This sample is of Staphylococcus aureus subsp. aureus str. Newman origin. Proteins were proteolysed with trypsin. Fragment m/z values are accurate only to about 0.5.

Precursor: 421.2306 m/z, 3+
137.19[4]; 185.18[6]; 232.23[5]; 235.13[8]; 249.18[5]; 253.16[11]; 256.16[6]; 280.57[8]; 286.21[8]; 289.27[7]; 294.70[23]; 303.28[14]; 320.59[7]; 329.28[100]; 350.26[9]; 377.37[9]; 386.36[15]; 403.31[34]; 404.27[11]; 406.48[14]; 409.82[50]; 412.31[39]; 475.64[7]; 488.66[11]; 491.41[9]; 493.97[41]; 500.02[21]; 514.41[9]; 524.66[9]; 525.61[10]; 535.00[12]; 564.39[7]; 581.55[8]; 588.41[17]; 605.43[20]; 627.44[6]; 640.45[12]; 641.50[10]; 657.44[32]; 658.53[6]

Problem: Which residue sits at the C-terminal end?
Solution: The residue is arginine (R).

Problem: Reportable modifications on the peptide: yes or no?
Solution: Yes. Modification entry: a heavy SILAC label on K2 and a heavy SILAC label on R11.

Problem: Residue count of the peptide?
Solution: Length: 11 residues.

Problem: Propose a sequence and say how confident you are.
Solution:
- GK[Label:13C(6)15N(2)]SPLNPNNFR[Label:13C(6)15N(4)] - confident

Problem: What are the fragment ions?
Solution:
185.18 → y1
253.16 → a3
303.28 → b6++
329.28 → y5++
350.26 → a4
386.36 → y6++
491.41 → b5 or y8++
535.00 → y9++
605.43 → b6
657.44 → y5
658.53 → y5 13C